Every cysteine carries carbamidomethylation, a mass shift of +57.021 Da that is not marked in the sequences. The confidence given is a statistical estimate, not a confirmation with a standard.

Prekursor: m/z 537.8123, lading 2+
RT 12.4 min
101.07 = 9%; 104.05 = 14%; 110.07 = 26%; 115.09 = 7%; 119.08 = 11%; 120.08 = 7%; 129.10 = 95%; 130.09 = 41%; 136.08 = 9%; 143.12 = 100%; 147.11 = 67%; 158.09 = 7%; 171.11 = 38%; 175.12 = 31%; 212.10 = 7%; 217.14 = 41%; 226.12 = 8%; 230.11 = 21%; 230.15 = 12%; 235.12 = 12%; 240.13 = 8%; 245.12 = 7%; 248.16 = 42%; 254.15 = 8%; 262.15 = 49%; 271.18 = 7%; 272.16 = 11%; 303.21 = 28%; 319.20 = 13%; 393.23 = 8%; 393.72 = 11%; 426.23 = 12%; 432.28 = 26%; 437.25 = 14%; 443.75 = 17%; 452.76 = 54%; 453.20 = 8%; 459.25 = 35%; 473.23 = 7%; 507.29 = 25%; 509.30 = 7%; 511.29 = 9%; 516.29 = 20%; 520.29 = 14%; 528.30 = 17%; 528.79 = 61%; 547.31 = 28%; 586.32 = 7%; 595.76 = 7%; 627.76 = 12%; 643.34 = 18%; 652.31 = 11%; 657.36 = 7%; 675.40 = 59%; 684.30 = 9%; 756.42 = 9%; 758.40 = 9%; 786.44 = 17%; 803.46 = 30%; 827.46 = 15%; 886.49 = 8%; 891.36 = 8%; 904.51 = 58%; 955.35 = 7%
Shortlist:
  GLTQKDLATK, probability 0.99
Mods: none
Calculated mass: 1073.6081 Da
Precursor mass error: +1.8 ppm
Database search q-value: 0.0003
Source protein: Endothelial differentiation-related factor 1 (EDF1, O60869)
Position in protein: 89-98
Species: Homo sapiens
Residues the ladder does not order: none
Assignments:
101.07 = 9% "Q immonium"; 104.05 = 14% "none"; 110.07 = 26% "none"; 115.09 = 7% "none"; 119.08 = 11% "none"; 120.08 = 7% "none"; 129.10 = 95% "y(1)-H2O"; 130.09 = 41% "y(1)-NH3"; 136.08 = 9% "none"; 143.12 = 100% "a(2)"; 147.11 = 67% "y(1)"; 158.09 = 7% "none"; 171.11 = 38% "b(2)"; 175.12 = 31% "none"; 212.10 = 7% "int. TQ-H2O"; 217.14 = 41% "none"; 226.12 = 8% "none"; 230.11 = 21% "int. TQ"; 230.15 = 12% "y(2)-H2O"; 235.12 = 12% "none"; 240.13 = 8% "none"; 245.12 = 7% "none"; 248.16 = 42% "y(2)"; 254.15 = 8% "b(3)-H2O"; 262.15 = 49% "none"; 271.18 = 7% "none"; 272.16 = 11% "b(3)"; 303.21 = 28% "none"; 319.20 = 13% "y(3)"; 393.23 = 8% "y(7)-H2O²⁺"; 393.72 = 11% "y(7)-NH3²⁺"; 426.23 = 12% "none"; 432.28 = 26% "y(4)"; 437.25 = 14% "none"; 443.75 = 17% "y(8)-H2O²⁺"; 452.76 = 54% "y(8)²⁺"; 453.20 = 8% "none"; 459.25 = 35% "none"; 473.23 = 7% "int. TQKD"; 507.29 = 25% "none"; 509.30 = 7% "y(9)²⁺"; 511.29 = 9% "b(5)-NH3"; 516.29 = 20% "none"; 520.29 = 14% "none"; 528.30 = 17% "none"; 528.79 = 61% "none"; 547.31 = 28% "y(5)"; 586.32 = 7% "none"; 595.76 = 7% "none"; 627.76 = 12% "none"; 643.34 = 18% "b(6)"; 652.31 = 11% "none"; 657.36 = 7% "none"; 675.40 = 59% "y(6)"; 684.30 = 9% "none"; 756.42 = 9% "b(7)"; 758.40 = 9% "none"; 786.44 = 17% "y(7)-NH3"; 803.46 = 30% "y(7)"; 827.46 = 15% "b(8)"; 886.49 = 8% "y(8)-H2O"; 891.36 = 8% "none"; 904.51 = 58% "y(8)"; 955.35 = 7% "none"

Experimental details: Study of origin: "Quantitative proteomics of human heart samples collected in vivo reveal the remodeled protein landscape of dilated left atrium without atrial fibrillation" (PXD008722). Sample organism: Homo sapiens. Recorded for this sample: material: right atrium biopsy; clinical group: mitral valve regurgitation; fraction: 10. The proteins were cleaved with trypsin. MS/MS on Q Exactive, fragmentation by HCD.